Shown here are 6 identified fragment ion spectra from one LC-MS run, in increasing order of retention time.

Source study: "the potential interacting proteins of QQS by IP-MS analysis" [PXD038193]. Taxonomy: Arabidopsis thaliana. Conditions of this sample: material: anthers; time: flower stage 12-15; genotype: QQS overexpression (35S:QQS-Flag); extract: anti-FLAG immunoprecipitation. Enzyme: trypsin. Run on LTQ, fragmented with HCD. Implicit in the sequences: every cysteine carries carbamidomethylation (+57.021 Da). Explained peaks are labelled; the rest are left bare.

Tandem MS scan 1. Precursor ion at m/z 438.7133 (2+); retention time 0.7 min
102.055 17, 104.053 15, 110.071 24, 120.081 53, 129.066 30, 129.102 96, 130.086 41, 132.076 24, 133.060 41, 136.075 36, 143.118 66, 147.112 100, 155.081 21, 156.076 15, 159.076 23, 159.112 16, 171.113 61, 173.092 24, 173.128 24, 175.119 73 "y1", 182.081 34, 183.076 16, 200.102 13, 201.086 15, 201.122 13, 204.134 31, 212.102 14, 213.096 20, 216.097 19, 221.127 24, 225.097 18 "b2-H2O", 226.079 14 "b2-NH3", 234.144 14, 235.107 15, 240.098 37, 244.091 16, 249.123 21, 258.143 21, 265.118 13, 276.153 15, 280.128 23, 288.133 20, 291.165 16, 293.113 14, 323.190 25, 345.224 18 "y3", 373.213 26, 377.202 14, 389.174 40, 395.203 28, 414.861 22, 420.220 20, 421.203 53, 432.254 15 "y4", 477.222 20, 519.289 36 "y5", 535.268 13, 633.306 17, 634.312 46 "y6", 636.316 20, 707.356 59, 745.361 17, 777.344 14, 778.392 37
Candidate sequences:
  NQDSSGIR - 0.90
Bond coverage: 5 of 7 | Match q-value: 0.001 | Organism: Arabidopsis thaliana
Probably co-isolated: VAATASTEK (2+), giving y1 147.112, b2 171.113, y2 276.153, y3 377.202, y5 535.268, y6 636.316, y7 707.356, y8 778.392

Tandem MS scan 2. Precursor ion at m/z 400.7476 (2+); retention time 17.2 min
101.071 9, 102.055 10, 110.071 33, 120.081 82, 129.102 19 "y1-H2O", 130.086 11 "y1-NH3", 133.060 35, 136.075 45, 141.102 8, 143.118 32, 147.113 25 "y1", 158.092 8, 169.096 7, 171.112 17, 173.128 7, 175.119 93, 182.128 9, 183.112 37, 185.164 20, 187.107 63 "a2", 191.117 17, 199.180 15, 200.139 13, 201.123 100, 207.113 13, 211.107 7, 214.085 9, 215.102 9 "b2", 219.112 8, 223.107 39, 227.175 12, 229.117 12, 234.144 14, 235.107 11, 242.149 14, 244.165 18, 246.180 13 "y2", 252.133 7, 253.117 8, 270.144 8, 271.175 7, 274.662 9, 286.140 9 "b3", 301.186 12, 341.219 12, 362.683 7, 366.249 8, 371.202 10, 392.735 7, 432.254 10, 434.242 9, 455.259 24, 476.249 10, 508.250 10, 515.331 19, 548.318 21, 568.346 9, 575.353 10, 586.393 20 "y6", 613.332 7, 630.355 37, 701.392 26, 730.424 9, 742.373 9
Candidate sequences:
  DVAAVVVK - 0.90
Bond coverage: 4 of 7 | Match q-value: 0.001

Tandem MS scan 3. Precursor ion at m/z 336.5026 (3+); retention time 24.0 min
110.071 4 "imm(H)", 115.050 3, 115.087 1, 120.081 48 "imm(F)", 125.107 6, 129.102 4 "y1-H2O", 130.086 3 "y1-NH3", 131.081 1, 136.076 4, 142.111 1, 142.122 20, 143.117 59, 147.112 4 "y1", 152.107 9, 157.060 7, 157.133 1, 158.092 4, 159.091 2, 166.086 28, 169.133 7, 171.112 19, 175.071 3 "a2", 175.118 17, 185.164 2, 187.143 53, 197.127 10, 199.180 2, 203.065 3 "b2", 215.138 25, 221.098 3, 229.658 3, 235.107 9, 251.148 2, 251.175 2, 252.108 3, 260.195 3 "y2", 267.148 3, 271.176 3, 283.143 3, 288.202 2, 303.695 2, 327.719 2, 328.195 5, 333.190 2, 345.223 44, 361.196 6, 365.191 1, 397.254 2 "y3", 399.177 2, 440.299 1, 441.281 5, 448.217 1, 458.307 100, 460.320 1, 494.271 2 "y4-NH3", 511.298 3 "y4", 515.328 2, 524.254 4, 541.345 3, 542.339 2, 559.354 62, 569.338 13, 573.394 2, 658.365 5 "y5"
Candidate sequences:
  SDFFNHLK - 0.90
Bond coverage: 6 of 7 | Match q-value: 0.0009

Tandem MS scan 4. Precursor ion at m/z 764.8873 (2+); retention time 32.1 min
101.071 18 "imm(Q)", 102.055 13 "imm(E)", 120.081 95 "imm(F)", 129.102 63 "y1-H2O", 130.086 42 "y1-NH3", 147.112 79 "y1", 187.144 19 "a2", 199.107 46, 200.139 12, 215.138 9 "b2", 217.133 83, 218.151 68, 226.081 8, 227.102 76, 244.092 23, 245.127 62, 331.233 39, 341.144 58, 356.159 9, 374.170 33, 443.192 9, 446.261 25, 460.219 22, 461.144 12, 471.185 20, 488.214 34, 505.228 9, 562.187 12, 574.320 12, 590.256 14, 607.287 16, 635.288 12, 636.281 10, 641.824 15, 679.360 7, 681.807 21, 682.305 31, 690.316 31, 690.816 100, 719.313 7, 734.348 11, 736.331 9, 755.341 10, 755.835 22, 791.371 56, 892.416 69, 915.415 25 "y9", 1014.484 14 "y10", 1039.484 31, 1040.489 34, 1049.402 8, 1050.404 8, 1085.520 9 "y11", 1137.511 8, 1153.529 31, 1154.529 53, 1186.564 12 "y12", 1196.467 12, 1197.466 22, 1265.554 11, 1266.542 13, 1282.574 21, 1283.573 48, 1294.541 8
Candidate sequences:
  TLQTAVGTFGGEGYK - 0.90
Bond coverage: 6 of 14 | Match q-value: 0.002
Probably co-isolated: FPENFTGCQDLAK (2+), giving b2 245.127, y3 331.233, b3 374.170, y4 446.261, b4 488.214, y5 574.320, y6 734.348, b6 736.331, y7 791.371, y8 892.416, y9 1039.484, y10 1153.529, b10 1196.467, y11 1282.574

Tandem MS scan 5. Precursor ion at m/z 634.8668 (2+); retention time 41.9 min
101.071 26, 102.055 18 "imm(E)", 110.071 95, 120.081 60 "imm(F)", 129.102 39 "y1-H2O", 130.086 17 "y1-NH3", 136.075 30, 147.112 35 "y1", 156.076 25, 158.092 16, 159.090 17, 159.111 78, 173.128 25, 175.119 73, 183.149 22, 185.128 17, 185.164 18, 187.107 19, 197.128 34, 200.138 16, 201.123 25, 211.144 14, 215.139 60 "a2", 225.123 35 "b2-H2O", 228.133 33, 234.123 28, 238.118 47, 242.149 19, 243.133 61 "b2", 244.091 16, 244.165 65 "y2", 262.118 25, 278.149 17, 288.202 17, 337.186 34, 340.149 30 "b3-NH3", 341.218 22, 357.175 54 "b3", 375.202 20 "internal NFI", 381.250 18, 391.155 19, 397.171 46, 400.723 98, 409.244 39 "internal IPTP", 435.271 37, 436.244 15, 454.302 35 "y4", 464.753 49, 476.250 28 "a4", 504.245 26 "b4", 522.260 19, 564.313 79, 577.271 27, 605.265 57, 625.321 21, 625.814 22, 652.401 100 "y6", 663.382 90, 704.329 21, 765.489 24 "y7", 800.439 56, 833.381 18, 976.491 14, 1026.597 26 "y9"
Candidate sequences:
  IENFIPTPIPK - 0.99
Bond coverage: 7 of 10 | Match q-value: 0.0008

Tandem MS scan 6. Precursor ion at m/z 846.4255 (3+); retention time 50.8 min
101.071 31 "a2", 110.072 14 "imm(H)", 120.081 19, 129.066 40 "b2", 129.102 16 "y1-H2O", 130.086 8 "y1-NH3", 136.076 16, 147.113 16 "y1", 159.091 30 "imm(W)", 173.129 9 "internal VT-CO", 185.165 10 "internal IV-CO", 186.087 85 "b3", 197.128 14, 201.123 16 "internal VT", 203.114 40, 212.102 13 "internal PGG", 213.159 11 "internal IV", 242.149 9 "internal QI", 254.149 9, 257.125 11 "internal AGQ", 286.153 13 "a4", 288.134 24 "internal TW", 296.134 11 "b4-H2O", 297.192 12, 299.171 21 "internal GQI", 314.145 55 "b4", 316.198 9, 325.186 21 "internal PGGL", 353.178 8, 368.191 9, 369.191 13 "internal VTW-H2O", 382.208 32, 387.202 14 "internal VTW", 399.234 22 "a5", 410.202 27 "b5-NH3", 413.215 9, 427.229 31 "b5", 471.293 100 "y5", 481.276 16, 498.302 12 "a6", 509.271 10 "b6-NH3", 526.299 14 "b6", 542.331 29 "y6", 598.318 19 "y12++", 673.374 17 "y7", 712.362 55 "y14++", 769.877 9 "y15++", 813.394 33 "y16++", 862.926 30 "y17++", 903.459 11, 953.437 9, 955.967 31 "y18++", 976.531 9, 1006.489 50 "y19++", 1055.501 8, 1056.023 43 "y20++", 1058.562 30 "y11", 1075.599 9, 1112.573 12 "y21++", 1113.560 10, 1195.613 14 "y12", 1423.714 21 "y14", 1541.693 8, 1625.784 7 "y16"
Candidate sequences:
  GAGQIVTWVSDPMHGNTIMAPGGLK - 0.99
Bond coverage: 16 of 24 | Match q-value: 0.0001